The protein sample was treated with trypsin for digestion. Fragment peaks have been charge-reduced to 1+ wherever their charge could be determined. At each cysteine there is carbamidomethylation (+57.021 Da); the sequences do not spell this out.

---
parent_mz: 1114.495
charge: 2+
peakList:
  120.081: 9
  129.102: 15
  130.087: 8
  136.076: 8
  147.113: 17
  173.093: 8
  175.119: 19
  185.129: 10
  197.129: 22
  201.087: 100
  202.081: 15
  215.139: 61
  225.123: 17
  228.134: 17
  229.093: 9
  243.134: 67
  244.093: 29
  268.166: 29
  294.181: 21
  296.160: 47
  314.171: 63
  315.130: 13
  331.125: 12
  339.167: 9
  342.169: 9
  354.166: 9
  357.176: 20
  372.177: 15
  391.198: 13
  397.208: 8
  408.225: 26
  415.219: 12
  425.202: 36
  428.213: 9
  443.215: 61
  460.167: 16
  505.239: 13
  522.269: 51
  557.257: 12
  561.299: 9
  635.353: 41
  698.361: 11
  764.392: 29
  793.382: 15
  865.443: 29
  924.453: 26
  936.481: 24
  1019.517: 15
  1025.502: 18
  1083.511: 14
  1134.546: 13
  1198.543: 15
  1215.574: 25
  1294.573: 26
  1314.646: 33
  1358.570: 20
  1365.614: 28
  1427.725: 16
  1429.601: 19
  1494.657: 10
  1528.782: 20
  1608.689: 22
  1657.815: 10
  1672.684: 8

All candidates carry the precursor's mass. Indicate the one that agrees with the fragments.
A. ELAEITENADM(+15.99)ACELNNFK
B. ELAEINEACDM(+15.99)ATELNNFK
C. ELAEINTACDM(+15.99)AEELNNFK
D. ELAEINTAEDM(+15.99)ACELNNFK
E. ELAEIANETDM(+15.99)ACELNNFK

B; ELAEINEACDM(+15.99)ATELNNFK.

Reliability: 0.99
Peak assignments:
immonium F	120.081
y1-H2O	129.102
y1-NH3	130.087
y1	147.113
AT internal	173.093
LA internal	185.129
AE internal	201.087
a2	215.139
b2-H2O	225.123
IN internal	228.134
NN internal	229.093
b2	243.134
NE internal	244.093
y2	294.181
b3-H2O	296.160
b3	314.171
NEA internal	315.130
EIN-H2O internal	339.167
EIN internal	357.176
y3-NH3	391.198
y3	408.225
a4	415.219
b4-H2O	425.202
AEIN internal	428.213
b4	443.215
y4-NH3	505.239
y4	522.269
y5	635.353
y6	764.392
y7	865.443
y8	936.481
y9-CH4SO	1019.517
y9	1083.511
y10-CH4SO	1134.546
y10	1198.543
y11-CH4SO	1294.573
y11	1358.570
y12-CH4SO	1365.614
y12	1429.601
y13-CH4SO	1494.657
y14-CH4SO	1608.689
y14	1672.684